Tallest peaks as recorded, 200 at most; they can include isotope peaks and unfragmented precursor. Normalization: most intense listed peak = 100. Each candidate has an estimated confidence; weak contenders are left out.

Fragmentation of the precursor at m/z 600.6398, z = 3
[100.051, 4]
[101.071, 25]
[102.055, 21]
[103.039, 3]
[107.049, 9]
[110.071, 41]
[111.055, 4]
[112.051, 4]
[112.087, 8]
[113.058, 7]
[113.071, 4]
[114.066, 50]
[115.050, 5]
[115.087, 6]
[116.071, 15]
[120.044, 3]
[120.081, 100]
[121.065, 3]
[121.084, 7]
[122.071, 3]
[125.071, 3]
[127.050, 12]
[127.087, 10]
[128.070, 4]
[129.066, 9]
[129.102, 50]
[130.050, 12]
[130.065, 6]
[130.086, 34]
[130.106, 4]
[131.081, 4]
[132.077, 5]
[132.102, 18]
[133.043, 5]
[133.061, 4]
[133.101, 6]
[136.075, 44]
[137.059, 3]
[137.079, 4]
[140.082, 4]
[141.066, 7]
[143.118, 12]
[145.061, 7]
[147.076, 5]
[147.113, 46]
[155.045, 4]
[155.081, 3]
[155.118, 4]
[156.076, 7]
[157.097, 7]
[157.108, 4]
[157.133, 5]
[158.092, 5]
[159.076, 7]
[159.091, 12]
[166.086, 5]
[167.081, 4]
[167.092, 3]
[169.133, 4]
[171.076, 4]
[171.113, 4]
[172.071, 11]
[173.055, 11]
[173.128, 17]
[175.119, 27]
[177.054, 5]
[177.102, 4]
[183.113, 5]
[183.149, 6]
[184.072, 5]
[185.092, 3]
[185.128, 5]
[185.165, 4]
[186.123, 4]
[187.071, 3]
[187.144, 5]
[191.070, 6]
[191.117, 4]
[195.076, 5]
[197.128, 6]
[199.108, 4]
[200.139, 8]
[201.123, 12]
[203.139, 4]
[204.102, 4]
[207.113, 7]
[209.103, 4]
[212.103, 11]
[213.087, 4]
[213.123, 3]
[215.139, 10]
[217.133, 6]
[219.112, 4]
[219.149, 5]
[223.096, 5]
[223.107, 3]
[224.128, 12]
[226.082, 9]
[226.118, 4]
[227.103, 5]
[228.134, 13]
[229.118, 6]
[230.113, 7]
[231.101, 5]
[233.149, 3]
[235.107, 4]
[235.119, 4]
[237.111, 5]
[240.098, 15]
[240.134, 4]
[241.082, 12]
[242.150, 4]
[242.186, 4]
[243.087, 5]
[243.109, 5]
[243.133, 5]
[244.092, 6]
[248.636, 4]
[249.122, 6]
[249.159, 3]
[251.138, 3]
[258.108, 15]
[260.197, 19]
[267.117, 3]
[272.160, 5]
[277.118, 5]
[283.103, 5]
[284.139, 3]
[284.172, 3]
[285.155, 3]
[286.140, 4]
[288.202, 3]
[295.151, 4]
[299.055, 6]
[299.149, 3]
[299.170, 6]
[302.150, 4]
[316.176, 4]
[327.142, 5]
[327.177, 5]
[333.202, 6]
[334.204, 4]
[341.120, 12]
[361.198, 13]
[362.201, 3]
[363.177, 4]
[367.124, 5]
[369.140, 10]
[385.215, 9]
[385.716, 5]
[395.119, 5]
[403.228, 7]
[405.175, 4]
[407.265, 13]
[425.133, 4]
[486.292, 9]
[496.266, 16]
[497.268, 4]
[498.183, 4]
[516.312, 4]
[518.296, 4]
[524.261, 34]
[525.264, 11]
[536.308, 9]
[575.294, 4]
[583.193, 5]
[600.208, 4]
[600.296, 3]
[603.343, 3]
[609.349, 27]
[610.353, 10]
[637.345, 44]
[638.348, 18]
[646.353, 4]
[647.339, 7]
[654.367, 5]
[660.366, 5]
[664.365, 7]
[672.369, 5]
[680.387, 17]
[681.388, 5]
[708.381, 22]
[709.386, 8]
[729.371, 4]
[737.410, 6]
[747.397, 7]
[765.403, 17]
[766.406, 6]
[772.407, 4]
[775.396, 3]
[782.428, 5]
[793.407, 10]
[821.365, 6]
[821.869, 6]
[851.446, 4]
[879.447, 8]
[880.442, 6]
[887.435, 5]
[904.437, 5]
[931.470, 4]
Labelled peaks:
ion	m/z
immonium Q	101.071
immonium E	102.055
immonium R-NH3	112.087
immonium F	120.081
immonium F+i	121.084
y1-H2O	129.102
y1-NH3	130.086
immonium Y	136.075
immonium Y+i	137.079
y1	147.113
internal LAG	242.150
y2-H2O	242.186
internal AGN	243.109
y2	260.197
a2	333.202
b2	361.198
b2+i	362.201
internal QEF	405.175
y3	407.265
a3	496.266
a3+i	497.268
y4-H2O	518.296
b3	524.261
b3+i	525.264
y4	536.308
a4	609.349
a4+i	610.353
b4	637.345
b4+i	638.348
y5-H2O	646.353
y5-NH3	647.339
y5	664.365
a5	680.387
a5+i	681.388
b5	708.381
b5+i	709.386
a6	737.410
b6-H2O	747.397
b6	765.403
b6+i	766.406
y6-H2O	775.396
y6	793.407
a7	851.446
b7	879.447
y7-NH3	904.437
Rank 1: [Carbamidomethyl]-RFYLAGNQEQEFLK (70%); other (30%)

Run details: The digesting enzyme was trypsin.